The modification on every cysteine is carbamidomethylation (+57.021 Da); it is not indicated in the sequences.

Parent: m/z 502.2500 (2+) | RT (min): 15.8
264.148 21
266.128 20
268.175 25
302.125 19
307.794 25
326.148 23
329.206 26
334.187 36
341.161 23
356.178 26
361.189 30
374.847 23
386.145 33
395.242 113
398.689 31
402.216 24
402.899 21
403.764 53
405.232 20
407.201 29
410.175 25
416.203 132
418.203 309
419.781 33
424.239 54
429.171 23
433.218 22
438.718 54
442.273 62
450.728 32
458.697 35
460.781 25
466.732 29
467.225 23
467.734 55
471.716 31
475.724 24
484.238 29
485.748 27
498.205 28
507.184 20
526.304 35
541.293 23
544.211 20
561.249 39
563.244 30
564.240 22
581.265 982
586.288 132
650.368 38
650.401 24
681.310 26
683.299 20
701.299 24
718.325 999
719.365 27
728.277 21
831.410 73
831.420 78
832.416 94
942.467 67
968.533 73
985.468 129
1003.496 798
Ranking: {"ATLHYGGER": "almost certain"}
Modified residues: none
Calculated monoisotopic mass: 1002.4883 Da
Precursor mass error: -2.8 ppm
Intensity explained: 62%
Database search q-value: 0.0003
Protein: TonB-dependent receptor (CCNA_00214, A0A0H3C421)
Cleavage: one end was not made by the enzyme
Order taken from the database: G6-R9
Ions assigned:
| m/z | ion |
|---|---|
| 418.203 | y4+ |
| 581.265 | y5+ |
| 718.325 | y6+ |
| 831.410 | y7+ |
| 416.203 | y7++ |
| 466.732 | y8++ |
| 564.240 | y5-NH3+ |
| 701.299 | y6-NH3+ |
| 407.201 | y7-H2O++ |
| 1003.496 | prec+ |

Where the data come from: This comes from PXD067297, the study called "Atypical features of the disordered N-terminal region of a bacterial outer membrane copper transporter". Organism(s): Caulobacter vibrioides NA1000. Recorded for this sample: strain: NA1000; medium: PYE. Proteins were digested with trypsin. Measured on timsTOF Pro.